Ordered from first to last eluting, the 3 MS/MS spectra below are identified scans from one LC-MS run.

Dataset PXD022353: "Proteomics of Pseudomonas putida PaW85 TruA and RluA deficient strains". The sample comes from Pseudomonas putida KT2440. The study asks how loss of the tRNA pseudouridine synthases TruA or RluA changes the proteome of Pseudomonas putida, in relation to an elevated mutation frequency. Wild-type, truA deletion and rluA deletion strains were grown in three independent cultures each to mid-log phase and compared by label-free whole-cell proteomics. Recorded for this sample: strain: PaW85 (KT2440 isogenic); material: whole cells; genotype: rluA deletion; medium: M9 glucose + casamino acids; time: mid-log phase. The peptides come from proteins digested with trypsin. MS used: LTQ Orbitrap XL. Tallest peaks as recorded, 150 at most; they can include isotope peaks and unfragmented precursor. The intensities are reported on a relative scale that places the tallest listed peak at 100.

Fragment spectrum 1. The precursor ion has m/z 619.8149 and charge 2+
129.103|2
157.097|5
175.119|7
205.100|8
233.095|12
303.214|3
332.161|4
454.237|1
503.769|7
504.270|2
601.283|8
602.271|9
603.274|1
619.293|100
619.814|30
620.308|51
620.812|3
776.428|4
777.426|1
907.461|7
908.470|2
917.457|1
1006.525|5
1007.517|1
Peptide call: TMVMSEKEKR [near certain]
Monoisotopic mass: 1237.6159 Da
Mass error: -0.5 ppm
Share of listed intensity explained: 34%
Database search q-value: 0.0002
Peak identities: 175.12 -> y1, 303.21 -> y2, 776.43 -> y6, 907.46 -> y7, 454.24 -> y7^2+, 1006.53 -> y8, 503.77 -> y8^2+, 233.10 -> b2, 332.16 -> b3, 205.10 -> a2, 619.81 -> p^2+, 504.27 -> y8^2+ M+1, 777.43 -> y6 M+1, 908.47 -> y7 M+1

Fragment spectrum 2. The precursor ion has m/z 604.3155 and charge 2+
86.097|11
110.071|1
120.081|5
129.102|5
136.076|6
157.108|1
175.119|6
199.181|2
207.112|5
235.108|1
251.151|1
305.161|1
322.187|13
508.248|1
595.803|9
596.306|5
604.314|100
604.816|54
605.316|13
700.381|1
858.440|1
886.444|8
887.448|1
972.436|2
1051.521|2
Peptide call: RGLLMEGEFR [very likely]
Monoisotopic mass: 1206.6179 Da
Mass error: -1.2 ppm
Share of listed intensity explained: 91%
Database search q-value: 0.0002
Peak identities: 175.12 -> y1, 322.19 -> y2, 508.25 -> y4, 1051.52 -> y9, 700.38 -> b6, 886.44 -> b8, 157.11 -> y1-H2O, 305.16 -> y2-NH3, 595.80 -> p-NH3^2+, 604.31 -> p^2+, 86.10 -> L/I immonium, 120.08 -> F immonium, 596.31 -> p-NH3^2+ M+1, 604.82 -> p^2+ M+1, 605.32 -> p^2+ M+2, 887.45 -> b8 M+1

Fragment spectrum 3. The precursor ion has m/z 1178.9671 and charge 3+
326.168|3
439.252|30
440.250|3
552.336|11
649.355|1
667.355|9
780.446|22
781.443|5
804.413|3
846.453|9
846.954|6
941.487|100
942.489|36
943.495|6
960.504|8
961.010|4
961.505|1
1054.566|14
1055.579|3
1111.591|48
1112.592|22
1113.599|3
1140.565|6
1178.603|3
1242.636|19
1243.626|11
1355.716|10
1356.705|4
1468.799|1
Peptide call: DLPLLDLPMENATLALQAFLLMGLPWNAAQVR [very likely]
Monoisotopic mass: 3533.8779 Da
Mass error: +0.5 ppm
Share of listed intensity explained: 85%
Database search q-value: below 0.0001
Peak identities: 941.49 -> y8, 1054.57 -> y9, 1111.59 -> y10, 1242.64 -> y11, 1355.72 -> y12, 1468.80 -> y13, 326.17 -> b3, 439.25 -> b4, 552.34 -> b5, 667.36 -> b6, 780.45 -> b7, 649.36 -> b6-H2O, 781.44 -> b7 M+1, 942.49 -> y8 M+1, 943.50 -> y8 M+2, 1112.59 -> y10 M+1, 1113.60 -> y10 M+2